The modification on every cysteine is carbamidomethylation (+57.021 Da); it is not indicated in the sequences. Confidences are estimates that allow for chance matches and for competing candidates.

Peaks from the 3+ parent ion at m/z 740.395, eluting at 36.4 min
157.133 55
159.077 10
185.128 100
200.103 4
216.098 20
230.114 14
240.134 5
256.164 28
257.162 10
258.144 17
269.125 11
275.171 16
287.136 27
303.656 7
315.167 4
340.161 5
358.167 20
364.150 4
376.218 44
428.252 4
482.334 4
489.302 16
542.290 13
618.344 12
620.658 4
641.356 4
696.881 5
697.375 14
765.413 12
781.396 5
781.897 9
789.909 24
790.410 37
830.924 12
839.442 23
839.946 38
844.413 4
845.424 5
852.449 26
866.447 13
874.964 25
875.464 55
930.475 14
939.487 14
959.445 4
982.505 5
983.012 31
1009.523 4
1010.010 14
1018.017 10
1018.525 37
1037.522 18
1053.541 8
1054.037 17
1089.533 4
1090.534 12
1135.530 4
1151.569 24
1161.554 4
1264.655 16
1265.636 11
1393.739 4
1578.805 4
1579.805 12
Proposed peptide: LAASQAVGEKLNGQSFEITQK, secure
Molecular formula: C96H159N27O33; Theoretical neutral mass: 2218.1594 Da; Precursor neutral mass: 2218.163 Da
Assignments:
mz,ion
157.133,a2
159.077,int. AS
185.128,b2
200.103,int. QA
216.098,int. SQ
230.114,int. TQ
256.164,b3
257.162,y2-H2O
258.144,y2-NH3
269.125,int. ASQ-H2O
275.171,y2
287.136,int. ASQ
315.167,int. GEK
364.150,int. SFE
376.218,y3
428.252,int. GEKL
489.302,y4
542.290,b6
618.344,y5
641.356,b7
696.881,y12^2
765.413,y6
781.396,y14-NH3^2
789.909,y14^2
790.410,y14^2 M+1
830.924,y15-NH3^2
839.442,y15^2
839.946,y15^2 M+1
852.449,y7
866.447,y16-NH3^2
874.964,y16^2
930.475,y17-NH3^2
982.505,y18^2
1009.523,y19-NH3^2
1018.017,y19^2
1037.522,y9
1053.541,y20^2
1054.037,y20^2 M+1
1151.569,y10
1264.655,y11
1578.805,y14

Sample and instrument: Taxonomy: Burkholderia sp. H5.7(2011). Experimental condition: strain: SRS-46; genome: SAMN08567954; material: cells; treatment: uranyl nitrate; dose: 1000 µM uranium; time: 1 day; medium: 4 M medium with 0.04% yeast extract. The digestion used trypsin. Spectra from Q Exactive.